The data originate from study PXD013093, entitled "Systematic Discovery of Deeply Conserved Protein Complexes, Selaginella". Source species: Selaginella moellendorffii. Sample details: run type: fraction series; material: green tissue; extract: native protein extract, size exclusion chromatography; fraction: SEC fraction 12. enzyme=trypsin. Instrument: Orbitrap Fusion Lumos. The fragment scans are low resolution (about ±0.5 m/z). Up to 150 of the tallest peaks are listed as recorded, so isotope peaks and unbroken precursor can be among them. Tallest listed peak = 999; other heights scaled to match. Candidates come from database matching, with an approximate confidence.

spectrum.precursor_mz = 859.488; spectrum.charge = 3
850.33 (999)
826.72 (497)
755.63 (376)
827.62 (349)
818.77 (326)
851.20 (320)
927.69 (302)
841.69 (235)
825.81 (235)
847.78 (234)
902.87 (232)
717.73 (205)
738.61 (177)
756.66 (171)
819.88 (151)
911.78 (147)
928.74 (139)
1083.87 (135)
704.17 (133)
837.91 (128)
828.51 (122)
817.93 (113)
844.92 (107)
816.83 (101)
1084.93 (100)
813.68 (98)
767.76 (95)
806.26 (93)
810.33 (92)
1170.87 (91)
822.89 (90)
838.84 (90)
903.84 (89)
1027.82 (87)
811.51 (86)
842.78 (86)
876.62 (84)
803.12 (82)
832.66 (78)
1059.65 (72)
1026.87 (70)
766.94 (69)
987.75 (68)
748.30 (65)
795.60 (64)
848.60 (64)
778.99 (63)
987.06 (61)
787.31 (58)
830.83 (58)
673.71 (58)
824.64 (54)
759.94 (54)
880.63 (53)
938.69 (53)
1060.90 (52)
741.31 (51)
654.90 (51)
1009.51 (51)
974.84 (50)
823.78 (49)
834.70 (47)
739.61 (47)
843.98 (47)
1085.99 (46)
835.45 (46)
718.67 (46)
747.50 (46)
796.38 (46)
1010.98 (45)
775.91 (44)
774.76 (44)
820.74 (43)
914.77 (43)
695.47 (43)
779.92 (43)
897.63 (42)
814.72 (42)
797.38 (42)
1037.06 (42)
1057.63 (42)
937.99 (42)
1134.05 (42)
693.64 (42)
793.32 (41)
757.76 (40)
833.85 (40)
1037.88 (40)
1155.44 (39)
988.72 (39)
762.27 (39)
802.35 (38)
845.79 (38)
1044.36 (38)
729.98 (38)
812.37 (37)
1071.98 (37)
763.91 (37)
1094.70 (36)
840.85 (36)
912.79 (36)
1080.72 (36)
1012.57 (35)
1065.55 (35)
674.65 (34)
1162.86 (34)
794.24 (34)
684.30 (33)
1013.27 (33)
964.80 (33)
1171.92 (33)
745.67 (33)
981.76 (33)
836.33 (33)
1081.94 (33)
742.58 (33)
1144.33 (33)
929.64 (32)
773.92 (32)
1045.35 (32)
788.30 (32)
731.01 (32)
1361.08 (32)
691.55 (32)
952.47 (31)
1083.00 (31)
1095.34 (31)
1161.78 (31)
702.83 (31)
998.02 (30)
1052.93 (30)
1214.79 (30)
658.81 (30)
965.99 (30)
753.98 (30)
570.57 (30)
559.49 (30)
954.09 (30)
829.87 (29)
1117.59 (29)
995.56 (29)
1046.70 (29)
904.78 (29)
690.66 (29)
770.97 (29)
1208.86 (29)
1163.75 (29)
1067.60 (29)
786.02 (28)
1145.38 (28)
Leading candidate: VNEVKPAVNTLAAVSGVTAPVVAVDR (0.90)
Formula: C113H194N32O36
Bonds covered: 9 of 25
Order taken from the database: V1-K5, P6-N9, T10-V14, P20-V21, V22-R26
Fragment ions: 826.72 y(8), 755.63 y(7), 927.69 y(9), 825.81 b(17) 2+, 902.87 b(19)-H2O 2+, 756.66 y(7) 13C, 928.74 y(9) 13C, 1083.87 y(11), 704.17 b(14) 2+, 816.83 b(17)-H2O 2+, 1084.93 y(11) 13C, 813.68 y(17) 2+, 1170.87 y(12), 1026.87 y(10), 1171.92 y(12) 13C, 570.57 b(5), 559.49 y(5)